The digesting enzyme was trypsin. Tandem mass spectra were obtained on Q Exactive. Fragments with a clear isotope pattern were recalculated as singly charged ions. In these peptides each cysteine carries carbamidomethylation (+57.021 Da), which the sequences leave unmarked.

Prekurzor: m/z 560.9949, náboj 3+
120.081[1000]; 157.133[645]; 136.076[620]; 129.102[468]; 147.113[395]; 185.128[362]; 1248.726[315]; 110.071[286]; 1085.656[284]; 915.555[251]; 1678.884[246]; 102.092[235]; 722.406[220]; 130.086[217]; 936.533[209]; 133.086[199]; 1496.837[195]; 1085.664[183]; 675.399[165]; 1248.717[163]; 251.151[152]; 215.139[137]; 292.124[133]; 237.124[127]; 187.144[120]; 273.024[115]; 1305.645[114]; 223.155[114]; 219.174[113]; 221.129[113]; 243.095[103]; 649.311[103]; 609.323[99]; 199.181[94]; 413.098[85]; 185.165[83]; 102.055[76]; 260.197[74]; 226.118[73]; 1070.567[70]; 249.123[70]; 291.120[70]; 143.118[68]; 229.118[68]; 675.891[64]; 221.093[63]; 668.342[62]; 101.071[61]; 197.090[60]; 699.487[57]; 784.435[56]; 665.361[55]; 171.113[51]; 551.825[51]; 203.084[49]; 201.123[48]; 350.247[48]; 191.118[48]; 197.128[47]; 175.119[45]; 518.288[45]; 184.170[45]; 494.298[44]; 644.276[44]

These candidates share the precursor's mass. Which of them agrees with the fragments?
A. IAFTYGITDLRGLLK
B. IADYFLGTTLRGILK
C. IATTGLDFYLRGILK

Choice A (IAFTYGITDLRGLLK).

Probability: 99%
Fragment ions: y(1) 147.113; y(2) 260.197; y(3)^2 187.144; y(6) 699.487; y(6)^2 350.247; y(8) 915.555; y(10) 1085.664; y(11) 1248.726; y(12)^2 675.399; y(13) 1496.837; y(14)^2 784.435; b(2) 185.128; y(1)-H2O 129.102; y(1)-NH3 130.086; a(2) 157.133; internal GI-CO 143.118; internal GI 171.113; internal IT-H2O 197.128; internal DL-CO 201.123; internal IT 215.139; internal YG 221.093; internal FT-CO 221.129; internal DL 229.118; internal FT 249.123; F immonium 120.081; Y immonium 136.076